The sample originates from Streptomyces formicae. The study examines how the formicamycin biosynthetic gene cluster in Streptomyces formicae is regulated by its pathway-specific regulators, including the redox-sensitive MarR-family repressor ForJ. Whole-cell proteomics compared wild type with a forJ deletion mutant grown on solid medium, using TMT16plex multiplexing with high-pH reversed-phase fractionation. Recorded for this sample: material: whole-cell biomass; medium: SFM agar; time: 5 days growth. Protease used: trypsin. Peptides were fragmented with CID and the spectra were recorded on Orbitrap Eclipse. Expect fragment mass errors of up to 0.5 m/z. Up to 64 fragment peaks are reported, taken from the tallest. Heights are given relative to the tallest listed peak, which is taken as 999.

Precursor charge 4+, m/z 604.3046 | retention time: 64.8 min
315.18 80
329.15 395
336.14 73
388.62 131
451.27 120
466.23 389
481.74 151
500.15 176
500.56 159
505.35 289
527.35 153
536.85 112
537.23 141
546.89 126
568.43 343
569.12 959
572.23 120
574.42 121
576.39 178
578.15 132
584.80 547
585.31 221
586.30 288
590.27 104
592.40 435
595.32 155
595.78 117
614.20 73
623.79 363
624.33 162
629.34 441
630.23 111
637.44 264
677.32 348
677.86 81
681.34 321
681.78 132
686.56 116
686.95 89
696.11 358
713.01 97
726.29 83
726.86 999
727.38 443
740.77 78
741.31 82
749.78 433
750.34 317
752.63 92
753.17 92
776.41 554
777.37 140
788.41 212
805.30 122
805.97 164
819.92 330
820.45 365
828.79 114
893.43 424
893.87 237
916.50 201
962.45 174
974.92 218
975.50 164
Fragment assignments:
mz,ion
329.15,y3
466.23,y4
629.34,y5
315.18,y5(2+)
776.41,y6
962.45,y7
481.74,y7(2+)
595.32,y9(2+)
623.79,y10(2+)
681.34,y11(2+)
749.78,y12(2+)
505.35,b2
592.40,b3
788.41,b5
916.50,b6
527.35,b7(2+)
584.80,b8(2+)
677.32,b10(2+)
726.86,b11(2+)
819.92,b12(2+)
893.43,b13(2+)
974.92,b14(2+)
696.11,b15(3+)
740.77,y12-H2O(2+)
630.23,y5 M+1
777.37,y6 M+1
Proposed peptides:
- (+304.21)-AESPVQHDGQVWFYHPGR, probability 99%
Modifications: a TMTpro tag on the N-terminus; Formula: C104[13C]7H157N29[15N]2O30; Monoisotopic mass: 2413.1888 Da; Mass error: +0.2 ppm; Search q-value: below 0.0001; Taxon: Streptomyces formicae; Residues the ladder does not order: A1-E2, P4-V5, P16-R18